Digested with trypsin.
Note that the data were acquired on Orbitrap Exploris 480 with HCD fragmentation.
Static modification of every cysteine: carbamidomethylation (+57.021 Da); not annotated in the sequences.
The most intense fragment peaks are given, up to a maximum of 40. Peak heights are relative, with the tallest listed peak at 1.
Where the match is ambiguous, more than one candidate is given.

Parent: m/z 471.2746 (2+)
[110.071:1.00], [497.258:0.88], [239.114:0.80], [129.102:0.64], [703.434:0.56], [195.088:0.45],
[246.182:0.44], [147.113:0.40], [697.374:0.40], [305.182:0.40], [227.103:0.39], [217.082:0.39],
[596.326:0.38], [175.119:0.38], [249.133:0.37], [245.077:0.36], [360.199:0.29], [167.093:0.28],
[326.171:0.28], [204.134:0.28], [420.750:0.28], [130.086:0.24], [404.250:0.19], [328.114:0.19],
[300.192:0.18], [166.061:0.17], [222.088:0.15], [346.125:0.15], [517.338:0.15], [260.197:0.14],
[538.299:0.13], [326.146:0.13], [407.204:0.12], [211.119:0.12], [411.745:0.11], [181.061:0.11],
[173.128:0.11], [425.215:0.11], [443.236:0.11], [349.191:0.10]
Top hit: THSVIVTGK [very high]
Modifications: none
Mass error: +0.5 ppm
Explained intensity: 47%
Bond coverage: 8 of 8
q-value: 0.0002
Neutral mass: 940.535 Da
Specificity: one end was not made by the enzyme
Order taken from the database: none
Annotated peaks:
  147.113 y1
  204.134 y2
  305.182 y3
  404.250 y4
  517.338 y5
  703.434 y7
  420.750 y8 2+
  239.114 b2
  326.146 b3
  425.215 b4
  538.299 b5
  129.102 y1-H2O
  130.086 y1-NH3
  300.192 y6-NH3 2+
  411.745 y8-H2O 2+
  407.204 b4-H2O
  211.119 a2
  110.071 immonium H